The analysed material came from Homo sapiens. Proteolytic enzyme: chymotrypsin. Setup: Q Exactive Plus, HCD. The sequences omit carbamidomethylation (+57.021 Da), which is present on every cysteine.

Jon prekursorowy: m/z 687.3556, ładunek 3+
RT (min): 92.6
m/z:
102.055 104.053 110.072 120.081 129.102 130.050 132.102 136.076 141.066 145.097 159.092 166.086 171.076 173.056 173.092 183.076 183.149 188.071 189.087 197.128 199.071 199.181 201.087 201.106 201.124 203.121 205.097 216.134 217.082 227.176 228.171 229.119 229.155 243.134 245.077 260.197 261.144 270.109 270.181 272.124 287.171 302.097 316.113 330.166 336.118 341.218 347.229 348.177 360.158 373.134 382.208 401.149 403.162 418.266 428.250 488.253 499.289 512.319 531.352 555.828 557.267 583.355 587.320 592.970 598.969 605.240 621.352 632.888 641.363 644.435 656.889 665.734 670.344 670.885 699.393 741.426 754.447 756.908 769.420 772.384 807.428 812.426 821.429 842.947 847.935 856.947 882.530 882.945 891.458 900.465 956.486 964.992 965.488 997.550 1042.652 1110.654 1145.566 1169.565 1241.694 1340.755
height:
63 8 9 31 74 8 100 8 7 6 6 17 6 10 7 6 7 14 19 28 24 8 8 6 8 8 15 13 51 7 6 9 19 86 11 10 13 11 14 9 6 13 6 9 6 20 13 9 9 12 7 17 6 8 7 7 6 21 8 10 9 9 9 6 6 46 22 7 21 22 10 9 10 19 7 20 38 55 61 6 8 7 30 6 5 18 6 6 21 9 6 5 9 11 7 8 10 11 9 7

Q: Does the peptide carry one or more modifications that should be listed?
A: Nope.

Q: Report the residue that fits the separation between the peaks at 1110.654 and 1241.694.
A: The residue matching the gap of 131.040 is methionine (M), residue mass 131.040.

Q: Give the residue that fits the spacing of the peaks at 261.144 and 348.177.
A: Gap: 87.033 | Match: serine (S) | Residue mass: 87.032

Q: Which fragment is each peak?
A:
- 132.102: y1
- 243.134: y2-18
- 102.055: E immonium
- 756.908: b14^2
- 754.447: b7
- 821.429: b15^2
- 621.352: b11^2
- 641.363: b6
- 512.319: b5
- 891.458: b17-18^2
- 670.885: b12^2
- 856.947: b16^2
- 261.144: y2
- 302.097: internal GDE
- 373.134: internal GDEA
- 555.828: b10^2
- 348.177: y3
- 900.465: b17^2
- 360.158: internal DLM
- 1241.694: b11
- 272.124: internal VGD
- 330.166: y3-18
- 965.488: b18^2 isotope
- 104.053: M immonium
- 1110.654: b10
- 1340.755: b12
- 812.426: b15-18^2
- 699.393: b13^2
- 488.253: internal KDLM
- 382.208: b4-17
- 316.113: internal DEA
- 228.171: b2
- 499.289: b9^2
- 403.162: internal MVGD
- 964.992: b18^2
- 847.935: b16-18^2

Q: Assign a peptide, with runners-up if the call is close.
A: KVGNIEIKDLMVGDEASEL
Confidence in the match: 99%

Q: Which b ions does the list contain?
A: b2, b5, b6, b7, b9, b10, b11, b12, b13, b14, b15, b16, b17 and b18.

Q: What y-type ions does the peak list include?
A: y1, y2 and y3.

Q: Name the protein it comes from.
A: Actin-related protein 2 (ACTR2, P61160), residues 46 to 64.

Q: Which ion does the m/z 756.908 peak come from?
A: The m/z 756.908 peak is b14^2, meaning the first 14 residues (KVGNIEIKDLMVGD), charge 2+.